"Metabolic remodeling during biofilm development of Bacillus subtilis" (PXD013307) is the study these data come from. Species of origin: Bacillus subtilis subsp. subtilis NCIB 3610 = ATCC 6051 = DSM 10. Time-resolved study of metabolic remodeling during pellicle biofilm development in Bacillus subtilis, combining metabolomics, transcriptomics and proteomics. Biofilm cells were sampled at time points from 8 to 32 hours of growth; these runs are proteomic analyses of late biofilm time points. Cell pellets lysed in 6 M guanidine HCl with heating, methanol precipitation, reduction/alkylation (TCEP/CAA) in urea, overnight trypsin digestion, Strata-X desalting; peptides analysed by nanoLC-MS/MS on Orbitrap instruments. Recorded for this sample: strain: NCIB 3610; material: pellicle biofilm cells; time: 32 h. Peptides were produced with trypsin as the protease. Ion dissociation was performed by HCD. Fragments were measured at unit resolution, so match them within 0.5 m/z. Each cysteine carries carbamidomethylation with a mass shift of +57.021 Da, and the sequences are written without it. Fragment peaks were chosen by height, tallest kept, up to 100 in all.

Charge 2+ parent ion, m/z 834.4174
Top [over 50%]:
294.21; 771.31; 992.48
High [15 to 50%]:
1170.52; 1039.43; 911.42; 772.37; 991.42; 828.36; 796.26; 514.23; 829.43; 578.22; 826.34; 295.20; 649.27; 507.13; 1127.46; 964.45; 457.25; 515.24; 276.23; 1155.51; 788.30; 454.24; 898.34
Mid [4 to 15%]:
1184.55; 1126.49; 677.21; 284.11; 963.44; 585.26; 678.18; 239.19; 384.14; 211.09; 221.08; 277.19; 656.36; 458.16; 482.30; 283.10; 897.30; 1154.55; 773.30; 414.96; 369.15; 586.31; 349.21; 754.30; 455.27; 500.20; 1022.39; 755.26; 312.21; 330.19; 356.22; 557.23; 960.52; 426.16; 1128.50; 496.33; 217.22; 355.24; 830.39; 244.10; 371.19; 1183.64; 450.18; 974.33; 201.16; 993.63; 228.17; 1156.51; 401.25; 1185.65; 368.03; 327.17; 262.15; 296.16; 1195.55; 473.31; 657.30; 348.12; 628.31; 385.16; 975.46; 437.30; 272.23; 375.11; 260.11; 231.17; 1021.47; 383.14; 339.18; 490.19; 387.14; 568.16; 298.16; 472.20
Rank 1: RVVVMADGYYGYFK (0.99)
PTMs: none
Bond coverage: 10 of 13
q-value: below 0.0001
Residues the ladder does not order: R1-V3, F13-K14
Labelled peaks: a2 228.17, b2-NH3 239.19, y2 294.21, a3 327.17, b3 355.24, a4 426.16, b4-NH3 437.30, b4 454.24, y3 457.25, y4 514.23, a5 557.23, b5-NH3 568.16, b10++ 578.22, b5 585.26, a6 628.31, b6 656.36, y5 677.21, b7-NH3 754.30, b7 771.31, b7 isotope 772.37, b8 828.36, y7 897.30, a9 963.44, b9-NH3 974.33, b9-NH3 isotope 975.46, b9 991.42, a10 1126.49, b10 1154.55